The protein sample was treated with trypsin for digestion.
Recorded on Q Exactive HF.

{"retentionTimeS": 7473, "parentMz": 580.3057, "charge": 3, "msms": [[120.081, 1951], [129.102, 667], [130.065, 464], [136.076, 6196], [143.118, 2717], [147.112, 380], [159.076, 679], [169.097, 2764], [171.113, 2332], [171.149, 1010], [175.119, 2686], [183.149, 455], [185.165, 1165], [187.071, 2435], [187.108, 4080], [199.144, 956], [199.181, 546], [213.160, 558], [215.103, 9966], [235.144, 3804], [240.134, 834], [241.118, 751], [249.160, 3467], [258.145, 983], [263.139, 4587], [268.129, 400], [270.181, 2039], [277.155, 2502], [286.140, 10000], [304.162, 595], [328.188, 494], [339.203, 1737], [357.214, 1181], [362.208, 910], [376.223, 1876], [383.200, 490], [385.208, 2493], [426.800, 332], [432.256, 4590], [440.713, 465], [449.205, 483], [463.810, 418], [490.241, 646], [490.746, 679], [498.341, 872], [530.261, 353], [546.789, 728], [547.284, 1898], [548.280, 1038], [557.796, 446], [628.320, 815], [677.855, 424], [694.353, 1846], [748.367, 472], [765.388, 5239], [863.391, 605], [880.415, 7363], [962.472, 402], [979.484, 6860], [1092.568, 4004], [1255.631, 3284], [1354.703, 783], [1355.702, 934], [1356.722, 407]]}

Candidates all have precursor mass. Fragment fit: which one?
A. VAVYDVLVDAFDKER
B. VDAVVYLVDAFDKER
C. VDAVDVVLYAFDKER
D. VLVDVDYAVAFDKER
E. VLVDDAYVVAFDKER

VDAVVYLVDAFDKER, option B. b and y ions matched to peaks: 16 for A, 20 for B, 12 for C, 8 for D and 8 for E.

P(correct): 0.99
Assignments: 286.140 [b3], 215.103 [b2], 880.415 [y7], 979.484 [y8], 136.076 [imm Y], 765.388 [y6], 432.256 [y3], 263.139 [internal-VY], 187.108 [a2], 1092.568 [y9], 235.144 [internal-VY-CO], 249.160 [internal-YL-CO], 1255.631 [y10], 143.118 [internal-AV-CO], 175.119 [y1], 277.155 [internal-YL], 385.208 [b4], 187.071 [internal-DA], 171.113 [internal-AV], 270.181 [internal-AVV], 120.081 [imm F], 547.284 [y4], 376.223 [internal-VYL], 694.353 [y5], 357.214 [a4], 185.165 [internal-LV-CO], 171.149 [internal-VV-CO], 258.145 [a3], 199.144 [internal-VV], 1355.702 [y11 13C], 362.208 [internal-VVY], 628.320 [y10++], 1354.703 [y11], 546.789 [y9++], 159.076 [internal-DA-CO], 490.746 [y8++ 13C], 490.241 [y8++], 863.391 [y7-NH3], 304.162 [y2], 213.160 [internal-LV], 328.188 [internal-LVD], 383.200 [y6++], 748.367 [y6-NH3], 440.713 [y7++], 677.855 [y11++], 268.129 [b3-H2O], 530.261 [y4-NH3]